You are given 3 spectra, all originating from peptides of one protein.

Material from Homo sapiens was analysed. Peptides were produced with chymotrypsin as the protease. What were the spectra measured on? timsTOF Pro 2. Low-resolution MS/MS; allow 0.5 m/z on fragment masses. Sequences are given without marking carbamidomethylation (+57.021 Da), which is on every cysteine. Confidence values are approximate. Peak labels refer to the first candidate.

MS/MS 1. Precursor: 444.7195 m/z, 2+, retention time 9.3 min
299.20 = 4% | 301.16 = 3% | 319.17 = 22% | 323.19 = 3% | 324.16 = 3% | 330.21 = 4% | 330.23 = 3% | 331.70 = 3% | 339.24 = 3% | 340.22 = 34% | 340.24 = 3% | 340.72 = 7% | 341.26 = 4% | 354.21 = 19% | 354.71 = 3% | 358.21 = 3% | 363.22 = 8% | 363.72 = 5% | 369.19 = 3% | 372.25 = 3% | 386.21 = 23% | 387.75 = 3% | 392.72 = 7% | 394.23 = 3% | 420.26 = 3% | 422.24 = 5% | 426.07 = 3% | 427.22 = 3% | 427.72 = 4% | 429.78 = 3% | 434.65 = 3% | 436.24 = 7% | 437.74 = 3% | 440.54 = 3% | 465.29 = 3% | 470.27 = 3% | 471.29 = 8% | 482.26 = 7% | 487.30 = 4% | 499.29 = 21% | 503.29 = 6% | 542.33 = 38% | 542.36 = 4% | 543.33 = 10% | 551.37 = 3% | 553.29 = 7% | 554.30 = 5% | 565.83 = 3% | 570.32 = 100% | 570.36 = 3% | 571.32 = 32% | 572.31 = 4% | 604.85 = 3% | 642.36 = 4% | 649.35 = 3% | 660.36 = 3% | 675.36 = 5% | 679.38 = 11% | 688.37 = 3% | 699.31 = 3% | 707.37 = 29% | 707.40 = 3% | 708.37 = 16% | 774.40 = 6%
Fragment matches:
- y2-H2O, 301.16
- y2, 319.17
- b6++, 354.21
- a3, 358.21
- b3-NH3, 369.19
- b3, 386.21
- b4-NH3, 482.26
- b4, 499.29
- y4, 503.29
- a5, 542.33
- b5-NH3, 553.29
- b5, 570.32
- y5-NH3, 642.36
- a6, 679.38
- b6, 707.37
- y6, 774.40
Sequences that fit:
  NDRLAHY (secure)

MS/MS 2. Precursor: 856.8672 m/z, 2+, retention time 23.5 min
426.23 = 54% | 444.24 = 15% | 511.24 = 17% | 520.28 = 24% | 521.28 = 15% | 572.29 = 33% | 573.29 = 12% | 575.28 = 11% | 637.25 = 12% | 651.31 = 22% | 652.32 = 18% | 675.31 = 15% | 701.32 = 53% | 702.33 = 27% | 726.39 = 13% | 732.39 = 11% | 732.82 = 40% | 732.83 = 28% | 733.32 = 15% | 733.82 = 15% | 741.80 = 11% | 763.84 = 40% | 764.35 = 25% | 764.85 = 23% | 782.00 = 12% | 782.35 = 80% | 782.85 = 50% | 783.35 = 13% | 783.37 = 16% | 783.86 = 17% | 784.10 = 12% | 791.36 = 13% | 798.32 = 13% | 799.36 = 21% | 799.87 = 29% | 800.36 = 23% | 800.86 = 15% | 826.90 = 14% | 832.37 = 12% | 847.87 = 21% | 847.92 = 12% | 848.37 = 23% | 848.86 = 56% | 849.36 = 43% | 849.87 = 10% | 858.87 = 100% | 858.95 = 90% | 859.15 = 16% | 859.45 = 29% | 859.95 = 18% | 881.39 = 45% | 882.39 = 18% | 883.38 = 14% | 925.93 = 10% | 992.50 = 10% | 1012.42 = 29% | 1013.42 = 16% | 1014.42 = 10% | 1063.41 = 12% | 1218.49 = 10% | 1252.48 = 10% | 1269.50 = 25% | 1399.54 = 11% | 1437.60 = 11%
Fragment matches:
- b4-H2O, 426.23
- b4, 444.24
- y4, 520.28
- b5, 572.29
- b5 isotope, 573.29
- y5, 651.31
- b6, 701.32
- b6 isotope, 702.33
- b12++, 732.82
- y12++, 763.84
- b13++, 782.35
- y13++, 799.36
- b7, 832.37
- prec-H2O++, 847.87
- y7, 881.39
- y7 isotope, 882.39
- y8, 1012.42
- y8 isotope, 1013.42
- y10-NH3, 1252.48
- y10, 1269.50
Sequences that fit:
  DAKEQEMTEMRDVM (secure)

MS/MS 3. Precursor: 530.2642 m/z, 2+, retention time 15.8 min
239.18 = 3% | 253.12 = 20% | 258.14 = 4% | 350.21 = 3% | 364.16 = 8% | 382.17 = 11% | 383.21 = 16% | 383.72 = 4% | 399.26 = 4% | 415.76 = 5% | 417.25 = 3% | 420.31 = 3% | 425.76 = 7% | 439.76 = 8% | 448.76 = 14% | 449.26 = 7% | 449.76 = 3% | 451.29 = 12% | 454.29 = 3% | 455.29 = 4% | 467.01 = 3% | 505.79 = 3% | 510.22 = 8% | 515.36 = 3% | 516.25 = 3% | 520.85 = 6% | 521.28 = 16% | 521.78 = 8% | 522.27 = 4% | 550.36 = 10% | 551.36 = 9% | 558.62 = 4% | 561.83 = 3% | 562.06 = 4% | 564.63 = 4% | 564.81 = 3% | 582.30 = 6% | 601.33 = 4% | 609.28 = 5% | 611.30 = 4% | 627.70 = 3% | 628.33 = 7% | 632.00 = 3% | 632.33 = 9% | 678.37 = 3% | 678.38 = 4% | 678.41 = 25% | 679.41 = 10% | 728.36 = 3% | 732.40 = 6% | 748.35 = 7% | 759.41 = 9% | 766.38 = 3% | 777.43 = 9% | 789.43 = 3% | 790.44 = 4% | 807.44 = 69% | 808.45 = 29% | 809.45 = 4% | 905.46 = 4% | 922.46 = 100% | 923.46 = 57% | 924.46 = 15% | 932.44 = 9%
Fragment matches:
- b2, 253.12
- b3-H2O, 364.16
- b3, 382.17
- b6++, 383.21
- b7++, 439.76
- y3, 451.29
- b4, 510.22
- prec-H2O++, 521.28
- y4, 550.36
- b5, 609.28
- y5, 678.41
- y5 isotope, 679.41
- b6-NH3, 748.35
- y6-H2O, 789.43
- y6-NH3, 790.44
- y6, 807.44
- y6 isotope, 808.45
- y7-NH3, 905.46
- y7, 922.46
- y7 isotope, 923.46
Sequences that fit:
  HDEQVRLY (secure)

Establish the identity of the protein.
Lamin-B2 (LMNB2, Q03252).

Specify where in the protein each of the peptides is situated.
NDRLAHY (54-60), HDEQVRLY (267-274), DAKEQEMTEMRDVM (354-367).

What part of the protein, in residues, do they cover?
Coverage 5% (29/620 residues).